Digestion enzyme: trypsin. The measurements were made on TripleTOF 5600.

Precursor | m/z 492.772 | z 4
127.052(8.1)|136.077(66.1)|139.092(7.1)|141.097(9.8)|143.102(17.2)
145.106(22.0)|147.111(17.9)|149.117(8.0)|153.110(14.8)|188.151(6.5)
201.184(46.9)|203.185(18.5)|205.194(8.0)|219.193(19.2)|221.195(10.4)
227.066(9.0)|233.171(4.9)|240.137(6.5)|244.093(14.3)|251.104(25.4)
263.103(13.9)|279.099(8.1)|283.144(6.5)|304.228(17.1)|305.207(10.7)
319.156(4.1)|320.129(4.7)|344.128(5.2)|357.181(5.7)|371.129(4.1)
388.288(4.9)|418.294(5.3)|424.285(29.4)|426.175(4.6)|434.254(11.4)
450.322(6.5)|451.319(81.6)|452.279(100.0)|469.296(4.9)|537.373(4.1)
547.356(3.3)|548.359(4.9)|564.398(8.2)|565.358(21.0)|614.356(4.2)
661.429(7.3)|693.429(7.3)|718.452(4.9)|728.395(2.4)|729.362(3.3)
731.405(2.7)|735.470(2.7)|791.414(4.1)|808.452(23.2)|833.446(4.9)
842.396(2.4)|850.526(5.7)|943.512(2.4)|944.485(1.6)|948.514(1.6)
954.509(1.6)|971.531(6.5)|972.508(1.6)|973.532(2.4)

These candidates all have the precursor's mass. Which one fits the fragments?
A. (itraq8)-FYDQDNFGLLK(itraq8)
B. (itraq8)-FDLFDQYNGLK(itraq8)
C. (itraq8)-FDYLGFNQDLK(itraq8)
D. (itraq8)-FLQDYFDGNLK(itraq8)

Best fit: D
Matched ions (b and y): 3 for A, 4 for B, 3 for C and 8 for D.

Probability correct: 0.99
What each peak is:
mz,ion
452.279,b1
451.319,y1
136.077,imm Y
424.285,a1
251.104,internal-DY-CO
808.452,b4
565.358,b2
244.093,internal-QD
263.103,internal-FD
564.398,y2
279.099,internal-DY
661.429,y3-NH3
693.429,b3
971.531,b5
357.181,internal-LQD
718.452,y4-NH3
791.414,b4-NH3
537.373,a2
547.356,b2-H2O
735.470,y4